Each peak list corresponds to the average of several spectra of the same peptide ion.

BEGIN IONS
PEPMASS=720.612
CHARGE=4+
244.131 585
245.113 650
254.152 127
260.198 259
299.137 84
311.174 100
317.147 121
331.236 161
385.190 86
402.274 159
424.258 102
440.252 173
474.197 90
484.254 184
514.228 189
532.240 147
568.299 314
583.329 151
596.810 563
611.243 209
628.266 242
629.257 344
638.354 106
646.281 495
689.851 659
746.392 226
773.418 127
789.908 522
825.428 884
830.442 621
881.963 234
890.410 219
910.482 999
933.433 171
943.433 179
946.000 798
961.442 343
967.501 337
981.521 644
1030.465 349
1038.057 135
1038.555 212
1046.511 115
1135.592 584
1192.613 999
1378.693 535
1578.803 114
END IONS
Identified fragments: 260.198 [y2], 331.236 [y3], 402.274 [y4], 484.254 [y10++], 568.299 [y12++], 596.810 [y13++], 689.851 [y14++], 746.392 [y15++], 773.418 [y8], 789.908 [y16++], 825.428 [y17++], 830.442 [y9], 881.963 [y18++], 910.482 [y19++], 946.000 [y20++], 967.501 [y10], 981.521 [y21++], 1038.057 [y22++], 1038.555 [y22++ isotope], 1135.592 [y12], 1192.613 [y13], 1378.693 [y14], 1578.803 [y16]
Sequence: SGANPFAC(+57.02)IAAGIASLWGPAHGGANEAALK
How sure: 99%
Other possibilities: none found
Modified residues: carbamidomethylation on C8
Share of listed intensity explained: 66%
Bonds covered: 17 of 29
Organism: Escherichia coli
Order not shown by the fragments: S1-C8, P19-A20, G23-E26, L29-K30

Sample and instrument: The biological source of the sample is Escherichia coli. Method used for fragmentation: HCD.